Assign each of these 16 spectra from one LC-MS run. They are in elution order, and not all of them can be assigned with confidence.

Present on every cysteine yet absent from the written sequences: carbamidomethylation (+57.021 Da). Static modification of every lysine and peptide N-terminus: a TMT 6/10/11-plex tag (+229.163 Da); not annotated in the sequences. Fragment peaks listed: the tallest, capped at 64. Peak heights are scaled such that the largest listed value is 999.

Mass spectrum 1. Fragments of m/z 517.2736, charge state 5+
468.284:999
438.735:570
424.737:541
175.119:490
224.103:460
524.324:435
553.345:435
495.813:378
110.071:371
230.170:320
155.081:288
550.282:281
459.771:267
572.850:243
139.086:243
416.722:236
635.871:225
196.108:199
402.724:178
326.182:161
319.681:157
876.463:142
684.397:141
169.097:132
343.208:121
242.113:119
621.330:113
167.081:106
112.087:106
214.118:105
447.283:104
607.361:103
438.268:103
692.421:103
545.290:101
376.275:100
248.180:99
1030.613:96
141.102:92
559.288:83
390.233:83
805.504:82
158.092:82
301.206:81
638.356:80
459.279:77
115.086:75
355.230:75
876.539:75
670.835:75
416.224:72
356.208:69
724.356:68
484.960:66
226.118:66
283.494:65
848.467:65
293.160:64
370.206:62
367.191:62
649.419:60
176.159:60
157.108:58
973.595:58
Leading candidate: HRDTHPGSPGS[Phospho]PGPALRPLPAR
Probability: 98%
Lower-ranked matches: nothing close
Identified fragments: 110.071 [immonium H] | 112.087 [immonium R-NH3] | 141.102 [int PA-CO] | 155.081 [int PG] | 157.108 [y1-H2O] | 158.092 [y1-NH3] | 169.097 [int PA] | 175.119 [y1] | 224.103 [int PGS-H2O] | 226.118 [int GPA] | 230.170 [intact tag] | 242.113 [int PGS] | 319.681 [b3²⁺] | 326.182 [y3-NH3] | 343.208 [y3] | 355.230 [y6²⁺] | 370.206 [b4²⁺] | 438.735 [b5²⁺] | 447.283 [y8²⁺] | 495.813 [y9²⁺] | 524.324 [y10²⁺] | 550.282 [b8-H2O²⁺] | 553.345 [y5] | 559.288 [b8²⁺] | 572.850 [y11²⁺] | 607.361 [y12-H3PO4²⁺] | 621.330 [b3-NH3] | 635.871 [y13-H3PO4²⁺] | 638.356 [b3] | 670.835 [b11-H3PO4²⁺] | 684.397 [y14-H3PO4²⁺] | 692.421 [y6-NH3] | 805.504 [y7-NH3] | 848.467 [a5] | 876.463 [b5] | 876.539 [y8-NH3] | 973.595 [y9-NH3] | 1030.613 [y10-NH3]

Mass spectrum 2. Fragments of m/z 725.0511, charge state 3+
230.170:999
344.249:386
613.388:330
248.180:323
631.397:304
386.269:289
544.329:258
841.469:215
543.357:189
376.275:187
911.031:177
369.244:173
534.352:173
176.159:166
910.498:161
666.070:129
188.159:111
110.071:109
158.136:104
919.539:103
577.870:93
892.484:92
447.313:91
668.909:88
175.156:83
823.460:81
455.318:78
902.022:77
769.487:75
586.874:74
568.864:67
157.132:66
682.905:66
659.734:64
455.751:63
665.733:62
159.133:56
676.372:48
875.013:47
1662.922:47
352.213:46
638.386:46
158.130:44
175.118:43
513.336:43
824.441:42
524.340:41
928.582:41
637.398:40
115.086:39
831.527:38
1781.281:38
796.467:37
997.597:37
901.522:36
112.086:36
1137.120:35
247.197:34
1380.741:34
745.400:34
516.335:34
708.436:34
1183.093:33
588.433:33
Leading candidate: RPATADS[Phospho]PKPS[Phospho]AK
Probability: 99%
Lower-ranked matches: nothing close
Identified fragments: 112.086 [immonium R-NH3] | 230.170 [intact tag] | 376.275 [y1] | 386.269 [b1] | 447.313 [y2] | 455.751 [b7-H3PO4²⁺] | 516.335 [y3-H3PO4] | 534.352 [y6-H3PO4²⁺] | 613.388 [y4-H3PO4] | 637.398 [b4-H2O] | 638.386 [b4-NH3] | 682.905 [b9-H3PO4²⁺] | 708.436 [b5-H2O] | 823.460 [b6-H2O] | 824.441 [b6-NH3] | 841.469 [b6] | 910.498 [b7-H3PO4]

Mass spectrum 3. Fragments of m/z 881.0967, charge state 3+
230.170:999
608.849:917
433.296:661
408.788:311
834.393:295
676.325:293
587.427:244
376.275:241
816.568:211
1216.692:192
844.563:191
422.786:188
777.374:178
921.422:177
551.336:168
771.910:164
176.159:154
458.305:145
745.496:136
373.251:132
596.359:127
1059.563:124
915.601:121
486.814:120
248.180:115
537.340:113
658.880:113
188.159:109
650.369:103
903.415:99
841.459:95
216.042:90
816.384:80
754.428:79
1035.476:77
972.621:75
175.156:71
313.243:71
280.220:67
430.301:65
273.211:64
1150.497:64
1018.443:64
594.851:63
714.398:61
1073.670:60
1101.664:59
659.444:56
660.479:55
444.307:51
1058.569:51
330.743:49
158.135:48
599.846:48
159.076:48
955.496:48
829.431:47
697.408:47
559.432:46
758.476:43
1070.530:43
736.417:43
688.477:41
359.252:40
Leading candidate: KTGVAGEDM[Oxidation]QDNSGTY[Phospho]GK
Probability: 95%
Lower-ranked matches: nothing close
Identified fragments: 159.076 [int TG] | 216.042 [immonium Y(ph)] | 230.170 [intact tag] | 359.252 [y1-NH3] | 373.251 [b3²⁺] | 376.275 [y1] | 422.786 [b4²⁺] | 433.296 [y2] | 458.305 [b5²⁺] | 486.814 [b6²⁺] | 551.336 [b7²⁺] | 559.432 [a1] | 587.427 [b1] | 599.846 [b8-H2O²⁺] | 608.849 [b8²⁺] | 660.479 [a2] | 676.325 [y3] | 688.477 [b2] | 745.496 [b3] | 777.374 [y4] | 816.384 [y5-H2O] | 816.568 [a4] | 834.393 [y5] | 844.563 [b4] | 903.415 [y6-H2O] | 915.601 [b5] | 921.422 [y6] | 972.621 [b6] | 1018.443 [y7-NH3] | 1035.476 [y7] | 1073.670 [a7] | 1101.664 [b7] | 1150.497 [y8] | 1216.692 [b8]

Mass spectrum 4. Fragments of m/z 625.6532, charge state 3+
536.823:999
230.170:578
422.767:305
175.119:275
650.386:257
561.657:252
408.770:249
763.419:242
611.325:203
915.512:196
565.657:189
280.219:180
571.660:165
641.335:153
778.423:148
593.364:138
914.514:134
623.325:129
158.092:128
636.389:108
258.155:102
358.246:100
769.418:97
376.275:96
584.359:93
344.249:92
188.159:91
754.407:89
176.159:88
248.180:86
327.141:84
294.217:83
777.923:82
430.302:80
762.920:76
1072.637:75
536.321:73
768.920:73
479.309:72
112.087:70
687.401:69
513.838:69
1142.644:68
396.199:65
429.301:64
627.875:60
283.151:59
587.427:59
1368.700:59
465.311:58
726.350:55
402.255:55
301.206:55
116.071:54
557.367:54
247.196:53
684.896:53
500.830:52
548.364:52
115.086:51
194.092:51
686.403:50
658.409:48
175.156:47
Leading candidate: KQELDLNS[Phospho]SM[Oxidation]R
Probability: 85%
Lower-ranked matches: KQELDLNSS[Phospho]M[Oxidation]R, probability 10%
Identified fragments (first sequence): 112.087 [immonium R-NH3] | 158.092 [y1-NH3] | 175.119 [y1] | 230.170 [intact tag] | 258.155 [y2-CH4SO] | 294.217 [b1²⁺] | 358.246 [b2²⁺] | 422.767 [b3²⁺] | 479.309 [b4²⁺] | 536.823 [b5²⁺] | 584.359 [b6-H2O²⁺] | 587.427 [b1] | 593.364 [b6²⁺] | 650.386 [b7²⁺] | 684.896 [b8-H3PO4²⁺] | 1072.637 [b5]

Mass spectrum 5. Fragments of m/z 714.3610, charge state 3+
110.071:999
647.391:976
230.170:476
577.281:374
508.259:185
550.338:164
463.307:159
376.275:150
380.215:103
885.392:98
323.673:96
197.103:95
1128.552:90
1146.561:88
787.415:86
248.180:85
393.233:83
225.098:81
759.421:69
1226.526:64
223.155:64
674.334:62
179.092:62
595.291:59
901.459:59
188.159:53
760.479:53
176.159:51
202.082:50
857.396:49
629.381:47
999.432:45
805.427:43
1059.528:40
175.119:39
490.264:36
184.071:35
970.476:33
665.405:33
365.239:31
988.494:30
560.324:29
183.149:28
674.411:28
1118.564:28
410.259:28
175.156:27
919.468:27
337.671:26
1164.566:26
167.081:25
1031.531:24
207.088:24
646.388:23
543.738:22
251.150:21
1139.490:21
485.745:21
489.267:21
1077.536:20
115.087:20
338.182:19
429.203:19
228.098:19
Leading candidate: YDS[Phospho]PINSASHIPSSK
Probability: 99%
Lower-ranked matches: nothing close
Identified fragments: 110.071 [immonium H] | 184.071 [int NS-H2O] | 197.103 [int SH-CO] | 202.082 [int NS] | 207.088 [int SH-H2O] | 223.155 [y2-H2O²⁺] | 225.098 [int SH] | 230.170 [intact tag] | 251.150 [int HI] | 338.182 [int SHI] | 365.239 [a1] | 376.275 [y1] | 393.233 [b1] | 463.307 [y2] | 508.259 [b2] | 550.338 [y3] | 577.281 [b3-H3PO4] | 629.381 [y4-H2O] | 647.391 [y4] | 674.334 [b4-H3PO4] | 760.479 [y5] | 787.415 [b5-H3PO4] | 857.396 [a5] | 885.392 [b5] | 901.459 [b6-H3PO4] | 988.494 [b7-H3PO4] | 999.432 [b6] | 1059.528 [b8-H3PO4] | 1139.490 [b8-H2O] | 1146.561 [b9-H3PO4] | 1226.526 [b9-H2O]

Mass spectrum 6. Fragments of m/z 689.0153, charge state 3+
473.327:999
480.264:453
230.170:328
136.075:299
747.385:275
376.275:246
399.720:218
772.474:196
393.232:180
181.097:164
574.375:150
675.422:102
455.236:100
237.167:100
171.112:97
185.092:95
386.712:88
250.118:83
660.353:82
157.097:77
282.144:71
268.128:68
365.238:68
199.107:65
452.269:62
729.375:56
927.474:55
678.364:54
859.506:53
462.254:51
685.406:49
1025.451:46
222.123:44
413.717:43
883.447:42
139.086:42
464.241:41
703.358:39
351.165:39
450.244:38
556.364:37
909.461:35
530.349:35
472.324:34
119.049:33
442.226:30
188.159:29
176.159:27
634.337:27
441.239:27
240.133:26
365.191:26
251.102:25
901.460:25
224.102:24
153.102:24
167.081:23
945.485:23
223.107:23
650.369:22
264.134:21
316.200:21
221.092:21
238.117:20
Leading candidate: YSPTS[Phospho]PTYSPTTPK
Probability: 95%
Lower-ranked matches: nothing close
Identified fragments: 136.075 [immonium Y] | 157.097 [int SP-CO] | 167.081 [int SP-H2O] | 171.112 [int PT-CO] | 181.097 [int PT-H2O] | 185.092 [int SP] | 199.107 [int PT] | 223.107 [int YS-CO] | 230.170 [intact tag] | 237.167 [y2²⁺] | 251.102 [int YS] | 365.238 [a1] | 376.275 [y1] | 393.232 [b1] | 452.269 [a2] | 462.254 [b2-H2O] | 473.327 [y2] | 480.264 [b2] | 556.364 [y3-H2O] | 574.375 [y3] | 650.369 [a4] | 660.353 [b4-H2O] | 675.422 [y4] | 678.364 [b4] | 747.385 [b5-H3PO4] | 772.474 [y5] | 859.506 [y6] | 945.485 [b7-H3PO4] | 1025.451 [b7-H2O]

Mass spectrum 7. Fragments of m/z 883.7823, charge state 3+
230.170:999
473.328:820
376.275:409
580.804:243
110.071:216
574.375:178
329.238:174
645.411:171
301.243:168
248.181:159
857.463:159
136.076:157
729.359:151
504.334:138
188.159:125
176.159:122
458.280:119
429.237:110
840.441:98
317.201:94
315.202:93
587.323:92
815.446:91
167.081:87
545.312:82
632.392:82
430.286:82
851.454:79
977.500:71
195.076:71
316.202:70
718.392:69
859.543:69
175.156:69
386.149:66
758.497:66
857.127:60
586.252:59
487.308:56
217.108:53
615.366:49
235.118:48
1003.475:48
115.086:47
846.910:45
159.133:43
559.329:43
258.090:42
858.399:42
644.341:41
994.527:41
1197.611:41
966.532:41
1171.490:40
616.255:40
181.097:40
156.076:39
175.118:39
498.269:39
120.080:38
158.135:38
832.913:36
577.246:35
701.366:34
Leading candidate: VEEGGRHPS[Phospho]PCQFTIATPK
Probability: 99%
Lower-ranked matches: nothing close
Identified fragments: 110.071 [immonium H] | 120.080 [immonium F] | 230.170 [intact tag] | 235.118 [int HP] | 258.090 [int PC] | 301.243 [a1] | 329.238 [b1] | 376.275 [y1] | 386.149 [int PCQ] | 429.237 [b6²⁺] | 430.286 [a2] | 458.280 [b2] | 473.328 [y2] | 559.329 [a3] | 574.375 [y3] | 580.804 [b9-H3PO4²⁺] | 587.323 [b3] | 644.341 [b4] | 645.411 [y4] | 701.366 [b5] | 758.497 [y5] | 840.441 [b6-NH3] | 846.910 [b13-H3PO4²⁺] | 857.463 [b6] | 859.543 [y6] | 966.532 [a7] | 977.500 [b7-NH3] | 994.527 [b7]

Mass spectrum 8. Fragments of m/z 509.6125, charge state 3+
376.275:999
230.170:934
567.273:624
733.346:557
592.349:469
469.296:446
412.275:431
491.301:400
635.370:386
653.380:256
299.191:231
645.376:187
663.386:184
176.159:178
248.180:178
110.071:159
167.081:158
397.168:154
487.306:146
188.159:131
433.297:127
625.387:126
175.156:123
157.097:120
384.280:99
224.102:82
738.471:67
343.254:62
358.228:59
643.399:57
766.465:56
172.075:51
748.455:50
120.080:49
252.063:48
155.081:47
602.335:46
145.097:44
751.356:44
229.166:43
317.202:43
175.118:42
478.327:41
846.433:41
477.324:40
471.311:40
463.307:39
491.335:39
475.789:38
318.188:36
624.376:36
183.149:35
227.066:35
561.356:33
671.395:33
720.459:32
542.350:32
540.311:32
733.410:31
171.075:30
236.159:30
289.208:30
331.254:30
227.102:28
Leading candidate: S[Phospho]LGPSLATDK
Probability: 99%
Lower-ranked matches: nothing close
Identified fragments: 155.081 [int GP] | 230.170 [intact tag] | 376.275 [y1] | 397.168 [b1] | 412.275 [b2-H3PO4] | 469.296 [b3-H3PO4] | 491.301 [y2] | 567.273 [b3] | 592.349 [y3] | 645.376 [y4-H2O] | 653.380 [b5-H3PO4] | 663.386 [y4] | 733.346 [b5-H2O] | 751.356 [b5] | 766.465 [b6-H3PO4] | 846.433 [b6-H2O]

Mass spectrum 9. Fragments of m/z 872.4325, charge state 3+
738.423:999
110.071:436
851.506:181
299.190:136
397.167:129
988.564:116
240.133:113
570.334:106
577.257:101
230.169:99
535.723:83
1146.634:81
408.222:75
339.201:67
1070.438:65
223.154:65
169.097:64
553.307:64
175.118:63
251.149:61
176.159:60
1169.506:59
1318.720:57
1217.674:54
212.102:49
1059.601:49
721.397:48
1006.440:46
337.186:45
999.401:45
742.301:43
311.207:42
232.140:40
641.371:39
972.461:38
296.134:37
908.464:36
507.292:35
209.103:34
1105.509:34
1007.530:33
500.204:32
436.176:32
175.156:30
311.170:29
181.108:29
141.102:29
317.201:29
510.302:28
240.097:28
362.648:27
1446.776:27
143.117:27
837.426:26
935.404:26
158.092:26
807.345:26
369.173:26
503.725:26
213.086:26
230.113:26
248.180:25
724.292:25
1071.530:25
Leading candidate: S[Phospho]PTM[Oxidation]EQAVQTASAHLPAPAAVGR
Probability: 99%
Lower-ranked matches: nothing close
Identified fragments: 110.071 [immonium H] | 141.102 [int PA-CO] | 158.092 [y1-NH3] | 169.097 [int PA] | 175.118 [y1] | 181.108 [int AH-CO] | 209.103 [int AH] | 212.102 [int QT-H2O] | 223.154 [int HL-CO] | 230.113 [int QT] | 230.169 [intact tag] | 232.140 [y2] | 240.133 [int APA] | 251.149 [int HL] | 296.134 [int SAH] | 311.170 [int APAA] | 337.186 [int PAPA] | 339.201 [int PAAV] | 369.173 [a1] | 397.167 [b1] | 408.222 [int PAPAA] | 507.292 [int PAPAAV] | 553.307 [y6-NH3] | 570.334 [y6] | 577.257 [b3-H2O] | 641.371 [y7] | 721.397 [y8-NH3] | 724.292 [b4-H2O] | 738.423 [y8] | 742.301 [b4] | 807.345 [b5-CH4SO] | 851.506 [y9] | 935.404 [b6-CH4SO] | 972.461 [b7-H3PO4] | 988.564 [y10] | 999.401 [b6] | 1006.440 [b7-CH4SO] | 1059.601 [y11] | 1070.438 [b7] | 1071.530 [b8-H3PO4] | 1105.509 [b8-CH4SO] | 1146.634 [y12] | 1169.506 [b8] | 1217.674 [y13] | 1318.720 [y14] | 1446.776 [y15]

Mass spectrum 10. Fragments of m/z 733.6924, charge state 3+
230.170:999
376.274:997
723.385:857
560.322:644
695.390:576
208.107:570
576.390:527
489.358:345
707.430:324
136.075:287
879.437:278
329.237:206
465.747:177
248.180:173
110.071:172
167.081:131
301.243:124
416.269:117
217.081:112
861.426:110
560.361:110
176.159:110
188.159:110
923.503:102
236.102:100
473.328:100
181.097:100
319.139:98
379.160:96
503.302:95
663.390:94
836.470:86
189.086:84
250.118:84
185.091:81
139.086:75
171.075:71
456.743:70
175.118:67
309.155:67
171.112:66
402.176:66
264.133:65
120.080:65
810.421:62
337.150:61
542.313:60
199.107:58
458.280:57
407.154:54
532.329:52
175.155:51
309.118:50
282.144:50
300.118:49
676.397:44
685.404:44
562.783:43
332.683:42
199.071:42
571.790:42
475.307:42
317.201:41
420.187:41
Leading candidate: VSSGYSS[Phospho]PTTSEMSIK
Probability: 90%
Lower-ranked matches: nothing close
Identified fragments: 136.075 [immonium Y] | 171.075 [int TS-H2O] | 171.112 [int PT-CO] | 181.097 [int PT-H2O] | 189.086 [int TS] | 199.071 [int SE-H2O] | 199.107 [int PT] | 217.081 [int SE] | 230.170 [intact tag] | 301.243 [a1] | 329.237 [b1] | 376.274 [y1] | 416.269 [b2] | 475.307 [a3] | 489.358 [y2] | 503.302 [b3] | 532.329 [a4] | 542.313 [b4-H2O] | 560.322 [b4] | 576.390 [y3] | 695.390 [a5] | 707.430 [y4] | 723.385 [b5] | 810.421 [b6] | 836.470 [y5] | 879.437 [b7-H3PO4] | 923.503 [y6]

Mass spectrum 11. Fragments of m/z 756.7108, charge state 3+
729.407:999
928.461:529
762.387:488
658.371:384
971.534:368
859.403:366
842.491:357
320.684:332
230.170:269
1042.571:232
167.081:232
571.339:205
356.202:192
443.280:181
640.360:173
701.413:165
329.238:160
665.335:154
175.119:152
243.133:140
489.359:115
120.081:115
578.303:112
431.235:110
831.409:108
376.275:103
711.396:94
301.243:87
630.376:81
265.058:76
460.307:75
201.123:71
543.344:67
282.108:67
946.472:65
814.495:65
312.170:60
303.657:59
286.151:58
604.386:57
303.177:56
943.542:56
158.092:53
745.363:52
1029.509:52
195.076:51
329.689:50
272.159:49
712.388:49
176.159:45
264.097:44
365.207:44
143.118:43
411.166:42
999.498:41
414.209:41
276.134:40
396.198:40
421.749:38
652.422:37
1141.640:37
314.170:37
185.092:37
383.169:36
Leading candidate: VNQSALEAVTPS[Phospho]PSFQQR
Probability: 75%
Lower-ranked matches: VNQSALEAVT[Phospho]PSPSFQQR, probability 20%
Identified fragments (first sequence): 120.081 [immonium F] | 158.092 [y1-NH3] | 167.081 [int PS-H2O] | 175.119 [y1] | 185.092 [int PS] | 201.123 [int VT] | 230.170 [intact tag] | 243.133 [int LE] | 265.058 [int PS[Phospho]] | 272.159 [int SAL] | 276.134 [int FQ] | 286.151 [y2-NH3] | 301.243 [a1] | 303.177 [y2] | 314.170 [int ALE] | 329.238 [b1] | 414.209 [y3-NH3] | 431.235 [y3] | 443.280 [b2] | 543.344 [a3] | 571.339 [b3] | 578.303 [y4] | 630.376 [a4] | 640.360 [b4-H2O] | 658.371 [b4] | 665.335 [y5] | 701.413 [a5] | 711.396 [b5-H2O] | 729.407 [b5] | 745.363 [y6-NH3] | 762.387 [y6] | 814.495 [a6] | 831.409 [y7-H3PO4] | 842.491 [b6] | 928.461 [y8-H3PO4] | 943.542 [a7] | 971.534 [b7] | 1029.509 [y9-H3PO4] | 1042.571 [b8] | 1141.640 [b9]

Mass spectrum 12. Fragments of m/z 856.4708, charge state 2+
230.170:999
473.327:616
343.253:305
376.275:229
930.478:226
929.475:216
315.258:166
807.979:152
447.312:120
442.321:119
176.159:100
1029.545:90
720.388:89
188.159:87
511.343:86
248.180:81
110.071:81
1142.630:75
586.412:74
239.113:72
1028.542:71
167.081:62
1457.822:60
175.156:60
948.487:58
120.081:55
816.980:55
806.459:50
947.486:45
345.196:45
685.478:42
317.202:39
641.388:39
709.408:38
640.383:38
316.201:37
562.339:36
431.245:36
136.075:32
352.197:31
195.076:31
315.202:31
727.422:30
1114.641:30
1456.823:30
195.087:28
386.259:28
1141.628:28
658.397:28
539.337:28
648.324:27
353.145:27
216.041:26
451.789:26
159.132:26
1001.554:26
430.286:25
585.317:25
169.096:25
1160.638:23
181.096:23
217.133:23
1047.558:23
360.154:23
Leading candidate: LVSES[Phospho]SDVLPK
Probability: 45%
Lower-ranked matches: LVSESS[Phospho]DVLPK, probability 25%; LVS[Phospho]ESSDVLPK, probability 25%
Identified fragments (first sequence): 230.170 [intact tag] | 315.258 [a1] | 343.253 [b1] | 376.275 [y1] | 442.321 [b2] | 473.327 [y2] | 511.343 [b3-H2O] | 586.412 [y3] | 640.383 [b4-H2O] | 658.397 [b4] | 685.478 [y4] | 727.422 [b5-H3PO4] | 929.475 [b7-H3PO4] | 930.478 [b7-H3PO4+i] | 1028.542 [b8-H3PO4] | 1029.545 [b8-H3PO4+i] | 1141.628 [b9-H3PO4]

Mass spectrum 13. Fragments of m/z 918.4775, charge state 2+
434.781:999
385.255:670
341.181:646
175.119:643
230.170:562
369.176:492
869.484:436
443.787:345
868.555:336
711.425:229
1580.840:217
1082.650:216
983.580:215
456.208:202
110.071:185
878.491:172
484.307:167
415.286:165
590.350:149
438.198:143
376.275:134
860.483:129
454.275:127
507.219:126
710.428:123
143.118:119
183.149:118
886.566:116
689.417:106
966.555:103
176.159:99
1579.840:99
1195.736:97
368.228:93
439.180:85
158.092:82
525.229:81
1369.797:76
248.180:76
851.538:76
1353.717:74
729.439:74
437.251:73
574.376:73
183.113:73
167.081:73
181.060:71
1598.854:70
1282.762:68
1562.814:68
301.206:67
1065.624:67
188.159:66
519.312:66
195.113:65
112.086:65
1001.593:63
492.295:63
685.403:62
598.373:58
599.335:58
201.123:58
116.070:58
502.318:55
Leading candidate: AFTHS[Phospho]STLTRHLR
Probability: 70%
Lower-ranked matches: AFT[Phospho]HSSTLTRHLR, probability 15%
Identified fragments (first sequence): 110.071 [immonium H] | 112.086 [immonium R-NH3] | 158.092 [y1-NH3] | 175.119 [y1] | 230.170 [intact tag] | 301.206 [b1] | 492.295 [y8²⁺] | 869.484 [prec-H3PO4²⁺] | 966.555 [y8-NH3] | 983.580 [y8]

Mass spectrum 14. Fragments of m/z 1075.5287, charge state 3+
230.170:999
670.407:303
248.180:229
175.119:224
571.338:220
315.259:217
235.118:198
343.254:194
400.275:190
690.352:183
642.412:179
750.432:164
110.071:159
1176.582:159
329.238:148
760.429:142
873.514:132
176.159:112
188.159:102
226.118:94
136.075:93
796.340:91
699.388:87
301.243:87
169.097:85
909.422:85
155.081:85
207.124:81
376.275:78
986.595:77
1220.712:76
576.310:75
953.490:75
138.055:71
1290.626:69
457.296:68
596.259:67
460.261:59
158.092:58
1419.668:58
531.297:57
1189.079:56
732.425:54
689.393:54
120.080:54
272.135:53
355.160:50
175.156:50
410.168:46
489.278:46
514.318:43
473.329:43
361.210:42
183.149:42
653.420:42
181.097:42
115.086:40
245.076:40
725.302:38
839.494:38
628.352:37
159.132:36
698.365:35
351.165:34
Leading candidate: IGPPSS[Phospho]PSATDKEENPAVLAENCFR
Probability: 85%
Lower-ranked matches: IGPPS[Phospho]SPSATDKEENPAVLAENCFR, probability 10%
Identified fragments (first sequence): 120.080 [immonium F] | 158.092 [y1-NH3] | 175.119 [y1] | 230.170 [intact tag] | 315.259 [a1] | 343.254 [b1] | 400.275 [b2] | 596.259 [y4] | 725.302 [y5] | 750.432 [b6-H3PO4] | 796.340 [y6] | 909.422 [y7] | 953.490 [y14²⁺] | 1176.582 [y10] | 1189.079 [y19²⁺] | 1290.626 [y11] | 1419.668 [y12]

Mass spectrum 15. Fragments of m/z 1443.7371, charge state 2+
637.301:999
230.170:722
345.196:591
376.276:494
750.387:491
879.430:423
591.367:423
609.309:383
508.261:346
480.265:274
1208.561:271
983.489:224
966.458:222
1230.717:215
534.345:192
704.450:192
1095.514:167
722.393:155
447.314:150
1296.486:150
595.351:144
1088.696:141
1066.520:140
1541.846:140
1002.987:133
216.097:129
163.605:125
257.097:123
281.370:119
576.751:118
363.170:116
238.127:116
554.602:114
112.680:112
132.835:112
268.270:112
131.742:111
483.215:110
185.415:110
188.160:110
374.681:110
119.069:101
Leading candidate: DYEIESQNPLAS[Phospho]PTNTLLGSAK
Probability: 95%
Lower-ranked matches: nothing close
Identified fragments: 216.097 [int SQ] | 230.170 [intact tag] | 345.196 [b1] | 376.276 [y1] | 447.314 [y2] | 480.265 [a2] | 508.261 [b2] | 534.345 [y3] | 591.367 [y4] | 609.309 [a3] | 637.301 [b3] | 704.450 [y5] | 722.393 [a4] | 750.387 [b4] | 879.430 [b5] | 966.458 [b6] | 1208.561 [b8] | 1230.717 [y10]

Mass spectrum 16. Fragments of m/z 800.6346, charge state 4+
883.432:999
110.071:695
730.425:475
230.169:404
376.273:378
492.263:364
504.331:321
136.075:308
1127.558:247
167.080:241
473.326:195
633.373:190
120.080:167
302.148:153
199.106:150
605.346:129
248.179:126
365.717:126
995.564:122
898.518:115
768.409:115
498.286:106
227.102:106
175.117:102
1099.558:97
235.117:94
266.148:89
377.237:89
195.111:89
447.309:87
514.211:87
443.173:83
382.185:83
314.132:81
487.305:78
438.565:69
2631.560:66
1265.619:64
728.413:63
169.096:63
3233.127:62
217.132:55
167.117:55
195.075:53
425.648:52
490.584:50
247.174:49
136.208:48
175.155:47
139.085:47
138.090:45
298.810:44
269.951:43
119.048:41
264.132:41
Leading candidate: FDIYDPFHPTDEAYS[Phospho]PPPAPEQK
Probability: 75%
Lower-ranked matches: FDIYDPFHPT[Phospho]DEAYSPPPAPEQK, probability 15%; FDIYDPFHPTDEAY[Phospho]SPPPAPEQK, probability 10%
Identified fragments (first sequence): 110.071 [immonium H] | 120.080 [immonium F] | 136.075 [immonium Y] | 167.117 [int PP-CO] | 169.096 [int PA] | 195.111 [int PP] | 199.106 [int PT] | 227.102 [int PE] | 230.169 [intact tag] | 235.117 [int HP] | 266.148 [int PPA] | 314.132 [int PTD] | 365.717 [y4²⁺] | 376.273 [y1] | 377.237 [b1] | 382.185 [int PFH] | 443.173 [int PTDE] | 487.305 [y2-NH3] | 492.263 [b2] | 498.286 [y7²⁺] | 504.331 [y2] | 514.211 [int PTDEA] | 605.346 [b3] | 633.373 [y3] | 730.425 [y4] | 768.409 [b4] | 883.432 [b5] | 898.518 [y6] | 995.564 [y7] | 1099.558 [a7] | 1127.558 [b7]

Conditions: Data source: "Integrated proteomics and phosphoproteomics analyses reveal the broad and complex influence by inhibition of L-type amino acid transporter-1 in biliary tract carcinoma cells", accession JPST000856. The sample analysed here came from Homo sapiens. Protein digestion was performed with trypsin. The data come from Q Exactive.